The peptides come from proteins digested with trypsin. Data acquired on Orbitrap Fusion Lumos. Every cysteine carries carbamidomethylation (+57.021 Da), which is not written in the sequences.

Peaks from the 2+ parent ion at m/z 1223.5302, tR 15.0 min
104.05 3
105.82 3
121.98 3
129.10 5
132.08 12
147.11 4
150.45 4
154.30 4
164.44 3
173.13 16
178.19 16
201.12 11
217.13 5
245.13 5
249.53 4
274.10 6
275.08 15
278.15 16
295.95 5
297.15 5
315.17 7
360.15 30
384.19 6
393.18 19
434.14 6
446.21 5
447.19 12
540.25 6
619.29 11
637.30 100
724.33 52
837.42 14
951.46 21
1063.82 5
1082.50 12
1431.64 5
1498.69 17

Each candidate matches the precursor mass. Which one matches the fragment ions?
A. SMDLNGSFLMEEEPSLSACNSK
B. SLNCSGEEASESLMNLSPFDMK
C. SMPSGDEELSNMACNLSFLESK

B, namely SLNCSGEEASESLMNLSPFDMK. Series b and y, matched ions: 2 for A, 12 for B and 1 for C.

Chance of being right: 99%
Marked peaks: M immonium 104.05 | y1-H2O 129.10 | y1 147.11 | a2 173.13 | b2 201.12 | LM internal 245.13 | SGE internal 274.10 | NC internal 275.08 | y2 278.15 | b3-H2O 297.15 | b3 315.17 | PFD internal 360.15 | y3 393.18 | CSGE internal 434.14 | SLMN internal 446.21 | SPFD internal 447.19 | y4 540.25 | y5-H2O 619.29 | y5 637.30 | y6 724.33 | y7 837.42 | y8 951.46 | y9 1082.50 | y13 1498.69